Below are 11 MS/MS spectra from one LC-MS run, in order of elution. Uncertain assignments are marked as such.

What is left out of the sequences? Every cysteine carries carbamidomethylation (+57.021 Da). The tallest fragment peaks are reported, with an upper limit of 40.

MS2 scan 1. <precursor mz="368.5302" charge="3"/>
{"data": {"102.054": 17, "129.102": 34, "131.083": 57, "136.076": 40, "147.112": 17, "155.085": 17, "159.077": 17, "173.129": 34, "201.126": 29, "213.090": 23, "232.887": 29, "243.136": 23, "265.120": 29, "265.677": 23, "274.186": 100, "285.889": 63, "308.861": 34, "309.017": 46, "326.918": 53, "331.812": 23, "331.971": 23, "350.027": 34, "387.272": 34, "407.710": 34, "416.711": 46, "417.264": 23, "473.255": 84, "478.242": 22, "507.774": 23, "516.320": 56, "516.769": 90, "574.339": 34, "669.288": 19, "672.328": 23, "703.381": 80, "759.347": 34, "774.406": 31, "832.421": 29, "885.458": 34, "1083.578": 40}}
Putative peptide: ASLEEGKDVR
Chance of being right: 0.85
Lower-ranked matches: anything else (prob. 0.15)
Assignments: imm(E) 102.054 | a2 131.083 | b2 159.077 | y2 274.186 | y7-18(2+) 407.710 | y7(2+) 416.711 | y8(2+) 473.255 | y9-18(2+) 507.774 | y9(2+) 516.769 | y5 574.339 | y6 703.381 | y7 832.421

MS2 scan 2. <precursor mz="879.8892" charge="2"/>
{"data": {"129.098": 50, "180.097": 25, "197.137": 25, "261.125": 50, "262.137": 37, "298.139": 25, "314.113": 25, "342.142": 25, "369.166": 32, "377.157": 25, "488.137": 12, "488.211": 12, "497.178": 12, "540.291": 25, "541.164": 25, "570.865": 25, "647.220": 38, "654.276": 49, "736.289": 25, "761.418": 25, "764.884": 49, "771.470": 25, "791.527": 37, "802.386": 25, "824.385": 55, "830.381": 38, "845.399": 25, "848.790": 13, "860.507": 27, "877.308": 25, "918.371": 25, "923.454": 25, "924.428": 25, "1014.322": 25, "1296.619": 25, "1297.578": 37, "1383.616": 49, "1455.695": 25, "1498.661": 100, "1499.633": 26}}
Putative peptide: IM[Oxidation]DSSNGDVAVDSYNR
Chance of being right: 0.60
Lower-ranked matches: anything else (prob. 0.40)
Assignments: b2 261.125 | y5 654.276 | y7 824.385 | y8 923.454 | y13 1383.616 | y14 1498.661

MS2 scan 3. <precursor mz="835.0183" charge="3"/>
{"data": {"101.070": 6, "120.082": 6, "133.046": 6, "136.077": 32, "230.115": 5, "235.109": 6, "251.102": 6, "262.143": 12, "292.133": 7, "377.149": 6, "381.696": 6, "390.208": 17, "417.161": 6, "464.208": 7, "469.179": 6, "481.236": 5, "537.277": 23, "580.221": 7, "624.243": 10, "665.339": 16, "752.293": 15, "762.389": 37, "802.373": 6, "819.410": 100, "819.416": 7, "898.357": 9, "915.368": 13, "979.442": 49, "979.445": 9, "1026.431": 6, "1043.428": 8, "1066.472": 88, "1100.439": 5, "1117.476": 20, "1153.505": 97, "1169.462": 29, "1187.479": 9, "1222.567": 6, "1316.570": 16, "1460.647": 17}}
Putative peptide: no peptide assigned

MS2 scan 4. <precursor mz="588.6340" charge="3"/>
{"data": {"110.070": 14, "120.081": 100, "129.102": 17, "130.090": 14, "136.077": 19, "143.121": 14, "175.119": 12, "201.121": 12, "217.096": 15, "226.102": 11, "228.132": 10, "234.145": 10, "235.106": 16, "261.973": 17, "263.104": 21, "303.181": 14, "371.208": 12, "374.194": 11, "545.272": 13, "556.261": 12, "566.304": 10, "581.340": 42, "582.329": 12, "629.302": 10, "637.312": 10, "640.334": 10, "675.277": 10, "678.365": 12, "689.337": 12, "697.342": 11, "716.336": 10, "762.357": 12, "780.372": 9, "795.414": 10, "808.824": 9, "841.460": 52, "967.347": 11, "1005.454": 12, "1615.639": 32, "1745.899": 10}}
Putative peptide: unidentified

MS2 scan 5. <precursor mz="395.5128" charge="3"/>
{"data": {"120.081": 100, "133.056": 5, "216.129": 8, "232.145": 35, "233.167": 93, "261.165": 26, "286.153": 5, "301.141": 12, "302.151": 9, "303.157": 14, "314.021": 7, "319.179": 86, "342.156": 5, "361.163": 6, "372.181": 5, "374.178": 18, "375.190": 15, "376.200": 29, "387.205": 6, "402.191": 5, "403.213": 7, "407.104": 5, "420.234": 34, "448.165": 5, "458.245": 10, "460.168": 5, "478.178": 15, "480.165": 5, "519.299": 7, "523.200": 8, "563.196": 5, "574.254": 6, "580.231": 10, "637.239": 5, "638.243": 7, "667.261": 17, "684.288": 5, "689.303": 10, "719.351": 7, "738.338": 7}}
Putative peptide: no peptide assigned

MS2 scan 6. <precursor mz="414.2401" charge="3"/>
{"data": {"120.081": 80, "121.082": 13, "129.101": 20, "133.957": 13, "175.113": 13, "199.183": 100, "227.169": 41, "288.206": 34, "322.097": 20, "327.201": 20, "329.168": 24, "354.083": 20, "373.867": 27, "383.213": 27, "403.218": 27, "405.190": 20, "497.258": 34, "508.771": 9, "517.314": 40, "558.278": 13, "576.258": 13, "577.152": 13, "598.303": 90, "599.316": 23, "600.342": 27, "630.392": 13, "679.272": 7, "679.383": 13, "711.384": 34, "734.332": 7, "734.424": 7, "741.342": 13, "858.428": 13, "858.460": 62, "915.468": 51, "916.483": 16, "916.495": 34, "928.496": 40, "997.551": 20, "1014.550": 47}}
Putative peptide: IIVGFLTNHAR
Chance of being right: 0.90
Assignments: imm(F) 120.081 | a2 199.183 | y3 383.213 | y4 497.258 | y5 598.303 | y6 711.384 | y7 858.460 | y8 915.468 | y9 1014.550

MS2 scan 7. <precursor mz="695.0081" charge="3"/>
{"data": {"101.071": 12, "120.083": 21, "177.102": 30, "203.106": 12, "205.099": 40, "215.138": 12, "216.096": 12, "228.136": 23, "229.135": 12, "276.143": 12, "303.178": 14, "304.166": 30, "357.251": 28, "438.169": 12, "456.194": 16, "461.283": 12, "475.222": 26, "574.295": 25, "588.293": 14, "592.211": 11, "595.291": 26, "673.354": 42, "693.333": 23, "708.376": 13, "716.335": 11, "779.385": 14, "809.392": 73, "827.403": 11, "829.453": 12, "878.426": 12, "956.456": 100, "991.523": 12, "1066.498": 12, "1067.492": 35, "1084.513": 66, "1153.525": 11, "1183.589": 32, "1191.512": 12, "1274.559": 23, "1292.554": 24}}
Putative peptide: unknown

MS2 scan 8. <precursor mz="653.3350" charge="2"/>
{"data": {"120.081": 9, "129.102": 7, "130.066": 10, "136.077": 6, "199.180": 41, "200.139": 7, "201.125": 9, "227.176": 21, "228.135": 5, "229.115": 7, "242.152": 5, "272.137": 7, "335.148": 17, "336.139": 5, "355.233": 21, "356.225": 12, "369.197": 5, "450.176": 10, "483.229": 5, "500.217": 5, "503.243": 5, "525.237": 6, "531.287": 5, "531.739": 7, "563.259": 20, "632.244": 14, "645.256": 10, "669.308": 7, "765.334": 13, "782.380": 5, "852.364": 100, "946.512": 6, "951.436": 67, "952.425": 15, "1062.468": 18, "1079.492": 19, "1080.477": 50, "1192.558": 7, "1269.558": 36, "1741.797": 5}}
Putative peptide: none found

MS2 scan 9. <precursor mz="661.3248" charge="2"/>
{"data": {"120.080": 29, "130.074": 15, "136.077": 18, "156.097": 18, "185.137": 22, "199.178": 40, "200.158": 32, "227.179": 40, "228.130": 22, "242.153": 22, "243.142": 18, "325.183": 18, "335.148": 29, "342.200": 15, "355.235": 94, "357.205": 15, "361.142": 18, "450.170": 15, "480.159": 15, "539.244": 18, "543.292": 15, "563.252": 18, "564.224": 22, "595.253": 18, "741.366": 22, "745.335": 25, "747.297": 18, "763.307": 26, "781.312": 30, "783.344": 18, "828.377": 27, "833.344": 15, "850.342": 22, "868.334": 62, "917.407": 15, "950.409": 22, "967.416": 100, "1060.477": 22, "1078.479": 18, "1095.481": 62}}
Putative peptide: unknown

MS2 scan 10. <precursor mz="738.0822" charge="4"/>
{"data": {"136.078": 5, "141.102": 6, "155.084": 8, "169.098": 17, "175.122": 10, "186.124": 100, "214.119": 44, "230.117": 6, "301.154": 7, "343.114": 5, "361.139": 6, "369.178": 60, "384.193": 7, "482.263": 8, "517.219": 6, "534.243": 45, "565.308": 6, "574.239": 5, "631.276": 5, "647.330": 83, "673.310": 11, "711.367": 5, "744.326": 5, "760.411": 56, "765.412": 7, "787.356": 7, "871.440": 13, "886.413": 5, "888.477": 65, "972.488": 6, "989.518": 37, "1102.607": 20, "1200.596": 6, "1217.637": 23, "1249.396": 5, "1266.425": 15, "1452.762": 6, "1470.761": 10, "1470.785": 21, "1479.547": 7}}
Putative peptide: no confident match

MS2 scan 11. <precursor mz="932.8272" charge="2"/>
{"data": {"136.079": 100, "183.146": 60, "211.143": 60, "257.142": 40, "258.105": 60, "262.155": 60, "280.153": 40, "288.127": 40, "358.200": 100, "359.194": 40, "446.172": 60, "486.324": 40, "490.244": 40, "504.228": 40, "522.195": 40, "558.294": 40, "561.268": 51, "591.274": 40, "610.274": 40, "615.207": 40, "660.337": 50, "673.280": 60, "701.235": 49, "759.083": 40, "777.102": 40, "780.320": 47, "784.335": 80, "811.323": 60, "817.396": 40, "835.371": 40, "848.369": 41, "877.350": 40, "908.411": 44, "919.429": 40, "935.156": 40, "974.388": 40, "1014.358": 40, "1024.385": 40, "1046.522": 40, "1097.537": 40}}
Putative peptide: no confident match

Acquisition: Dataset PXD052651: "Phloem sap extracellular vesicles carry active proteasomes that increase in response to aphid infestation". The sample comes from Cucumis melo var. momordica. Experimental condition: material: phloem sap extracellular vesicles. The digesting enzyme was trypsin. Source instrument: TripleTOF 5600.